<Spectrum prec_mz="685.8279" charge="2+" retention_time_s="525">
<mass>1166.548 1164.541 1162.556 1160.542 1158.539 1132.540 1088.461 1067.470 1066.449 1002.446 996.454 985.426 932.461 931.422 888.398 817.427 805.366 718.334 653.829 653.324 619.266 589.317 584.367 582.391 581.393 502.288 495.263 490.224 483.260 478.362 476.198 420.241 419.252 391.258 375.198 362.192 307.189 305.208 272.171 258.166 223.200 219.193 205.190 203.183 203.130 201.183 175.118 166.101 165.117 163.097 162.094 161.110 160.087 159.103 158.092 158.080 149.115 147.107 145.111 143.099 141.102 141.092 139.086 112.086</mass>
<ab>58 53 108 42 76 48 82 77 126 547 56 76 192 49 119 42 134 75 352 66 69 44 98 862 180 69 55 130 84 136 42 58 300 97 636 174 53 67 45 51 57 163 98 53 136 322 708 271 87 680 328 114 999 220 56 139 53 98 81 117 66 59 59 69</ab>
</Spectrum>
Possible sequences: {"[iTRAQ8plex]-NM[Oxidation]SVEDAER": "99%"}
Molecular formula: C47[13C]7H91N16[15N]O22S; Monoisotopic mass: 1369.6450 Da; Matched intensity: 30%; Backbone bonds with an ion: 7 of 8; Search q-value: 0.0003; Precursor neutral mass: 1369.641 Da
Annotated peaks:
175.12 → y1
375.20 → y3
490.22 → y4
619.27 → y5
718.33 → y6
805.37 → y7
419.25 → b1
653.32 → b3
996.45 → b6
158.09 → y1-NH3
888.40 → y8-CH4SO
502.29 → b2-CH4SO
817.43 → b5-CH4SO
932.46 → b6-CH4SO
1132.54 → b8-CH4SO
391.26 → a1
653.83 → precursor-CH4SO++
112.09 → R-NH3 immonium

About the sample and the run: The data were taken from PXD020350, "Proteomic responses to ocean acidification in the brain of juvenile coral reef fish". Source organism: Acanthochromis polyacanthus. The proteins were cleaved with trypsin. Instrument of acquisition: Q Exactive HF.